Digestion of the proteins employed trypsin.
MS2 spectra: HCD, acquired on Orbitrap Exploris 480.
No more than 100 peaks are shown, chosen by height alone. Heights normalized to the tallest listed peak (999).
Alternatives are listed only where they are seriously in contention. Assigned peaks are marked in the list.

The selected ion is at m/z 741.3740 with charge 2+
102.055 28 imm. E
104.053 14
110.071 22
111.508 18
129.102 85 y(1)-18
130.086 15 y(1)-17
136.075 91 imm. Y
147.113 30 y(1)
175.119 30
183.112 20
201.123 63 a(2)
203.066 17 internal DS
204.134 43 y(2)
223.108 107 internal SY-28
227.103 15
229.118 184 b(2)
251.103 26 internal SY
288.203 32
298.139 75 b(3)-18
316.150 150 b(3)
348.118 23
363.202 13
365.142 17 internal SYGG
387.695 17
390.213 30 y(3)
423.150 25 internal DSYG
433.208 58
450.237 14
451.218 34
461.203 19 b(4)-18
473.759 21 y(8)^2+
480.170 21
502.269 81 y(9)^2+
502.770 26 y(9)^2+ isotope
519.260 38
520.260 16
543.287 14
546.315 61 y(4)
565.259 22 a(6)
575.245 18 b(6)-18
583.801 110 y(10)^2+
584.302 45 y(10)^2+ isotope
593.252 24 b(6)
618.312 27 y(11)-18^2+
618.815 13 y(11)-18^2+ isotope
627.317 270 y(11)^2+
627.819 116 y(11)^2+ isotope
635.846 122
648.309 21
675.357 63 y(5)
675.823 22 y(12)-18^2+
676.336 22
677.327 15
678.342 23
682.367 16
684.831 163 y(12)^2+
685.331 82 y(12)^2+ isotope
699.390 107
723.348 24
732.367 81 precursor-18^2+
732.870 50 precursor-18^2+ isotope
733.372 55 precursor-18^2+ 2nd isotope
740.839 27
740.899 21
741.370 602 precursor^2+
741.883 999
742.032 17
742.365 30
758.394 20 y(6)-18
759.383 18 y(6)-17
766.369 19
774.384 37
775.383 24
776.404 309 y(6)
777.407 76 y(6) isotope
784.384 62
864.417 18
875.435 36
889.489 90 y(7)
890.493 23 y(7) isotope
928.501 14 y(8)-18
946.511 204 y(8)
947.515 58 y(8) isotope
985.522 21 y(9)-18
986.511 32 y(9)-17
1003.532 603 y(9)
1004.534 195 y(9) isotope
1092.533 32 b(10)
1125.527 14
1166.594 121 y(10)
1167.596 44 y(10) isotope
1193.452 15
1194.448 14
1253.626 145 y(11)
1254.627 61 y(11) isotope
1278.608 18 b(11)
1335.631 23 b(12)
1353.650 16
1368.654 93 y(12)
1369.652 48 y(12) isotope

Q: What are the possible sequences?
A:
  IDSYGGITERWGK - firm

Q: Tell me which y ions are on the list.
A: y1, y2, y3, y4, y5, y6, y7, y8, y9, y10, y11 and y12.

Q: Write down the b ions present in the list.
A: b2, b3, b6, b10, b11 and b12.

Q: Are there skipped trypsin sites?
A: 1, located after R10.

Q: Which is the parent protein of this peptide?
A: Nitrilase/cyanide hydratase and apolipoprotein N-acyltransferase (Amuc_2118, B2UPP9), residues 273 to 285.